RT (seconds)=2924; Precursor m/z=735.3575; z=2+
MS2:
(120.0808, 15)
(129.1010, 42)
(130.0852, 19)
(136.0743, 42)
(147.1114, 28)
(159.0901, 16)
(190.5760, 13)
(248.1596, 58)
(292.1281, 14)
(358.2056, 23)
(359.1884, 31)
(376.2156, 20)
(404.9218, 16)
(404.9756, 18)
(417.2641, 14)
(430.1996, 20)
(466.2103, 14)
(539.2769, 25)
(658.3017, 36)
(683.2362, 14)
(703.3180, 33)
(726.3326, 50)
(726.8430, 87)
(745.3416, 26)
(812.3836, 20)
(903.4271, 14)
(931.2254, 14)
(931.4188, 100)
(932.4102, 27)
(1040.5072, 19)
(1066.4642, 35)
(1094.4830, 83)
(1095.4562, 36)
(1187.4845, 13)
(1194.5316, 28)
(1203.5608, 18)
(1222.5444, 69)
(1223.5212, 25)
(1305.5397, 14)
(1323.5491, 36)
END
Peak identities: 129.1010 is y1-H2O, 130.0852 is y1-NH3, 136.0743 is immonium Y, 147.1114 is y1, 159.0901 is immonium W, 248.1596 is y2, 292.1281 is int YQ, 358.2056 is y3-H2O, 359.1884 is y3-NH3, 376.2156 is y3, 430.1996 is b4, 466.2103 is b8++, 539.2769 is y4, 658.3017 is b6, 726.3326 is parent-H2O++, 726.8430 is parent-NH3++, 745.3416 is b7, 812.3836 is y6, 903.4271 is a8, 931.4188 is b8, 1040.5072 is y8, 1094.4830 is b9, 1222.5444 is b10
ID: SRADVESWYQTK (confidence 0.99)
Theoretical neutral mass: 1468.6947 Da; Error: +3.9 ppm; Share of listed intensity explained: 70%; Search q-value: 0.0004; Protein match: Keratin, type II cuticular Hb4 (Krt84, Q99M73)

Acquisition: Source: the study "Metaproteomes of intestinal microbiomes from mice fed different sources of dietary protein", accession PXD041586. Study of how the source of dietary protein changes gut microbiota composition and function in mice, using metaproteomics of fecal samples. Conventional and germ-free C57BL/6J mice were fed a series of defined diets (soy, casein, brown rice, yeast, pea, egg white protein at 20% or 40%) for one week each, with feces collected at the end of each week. Sample conditions: strain: C57BL/6J; material: feces; treatment: 20% casein protein diet. The protease here was trypsin. Mass spectrometer: Q Exactive HF. Fragmentation method: HCD.